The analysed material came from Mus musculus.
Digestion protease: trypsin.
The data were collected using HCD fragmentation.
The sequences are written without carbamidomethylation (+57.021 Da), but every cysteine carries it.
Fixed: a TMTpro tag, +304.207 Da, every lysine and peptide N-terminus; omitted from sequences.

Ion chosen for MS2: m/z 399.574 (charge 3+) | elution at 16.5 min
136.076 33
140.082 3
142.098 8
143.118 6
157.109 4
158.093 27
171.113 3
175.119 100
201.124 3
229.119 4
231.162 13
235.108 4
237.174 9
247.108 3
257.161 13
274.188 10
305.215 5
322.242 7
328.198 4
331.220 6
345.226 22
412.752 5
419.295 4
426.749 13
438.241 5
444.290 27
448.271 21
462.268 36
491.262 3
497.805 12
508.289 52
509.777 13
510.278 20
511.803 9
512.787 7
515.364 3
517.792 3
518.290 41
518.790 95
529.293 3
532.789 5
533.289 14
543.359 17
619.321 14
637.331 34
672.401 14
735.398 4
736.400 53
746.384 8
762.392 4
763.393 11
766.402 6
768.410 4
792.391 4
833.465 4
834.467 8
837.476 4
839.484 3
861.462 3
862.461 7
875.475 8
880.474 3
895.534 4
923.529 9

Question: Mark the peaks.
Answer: {"y1+ +R": 175.119, "y2+ +V": 274.188, "y3+ +A": 345.226, "y4+ +Y": 508.289, "y5+ +E": 637.331, "y6+ +V": 736.400, "b1++ +R": 231.162, "b4++ +VEY": 426.749, "b5+ +A": 923.529, "b5++": 462.268, "b6++ +V": 511.803, "y1-H2O+": 157.109, "y1-NH3+": 158.093, "y2-NH3+": 257.161, "y3-NH3+": 328.198, "y4-NH3+": 491.262, "y5-H2O+": 619.321, "b2-NH3+": 543.359, "b3-NH3+": 672.401, "a5+": 895.534, "int(AV-CO)": 143.118, "int(AV)": 171.113, "int(VE-CO)": 201.124, "int(VE)": 229.119, "int(YA)": 235.108, "Imm-Y": 136.076, "whole tag": 305.215}

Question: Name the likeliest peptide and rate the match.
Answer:
- RVEYAVR (0.99)

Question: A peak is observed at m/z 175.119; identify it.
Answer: The peak at m/z 175.119 is assigned to y1+, which represents the last residue (R), charge 1+.

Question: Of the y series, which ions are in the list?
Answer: y1, y2, y3, y4, y5 and y6.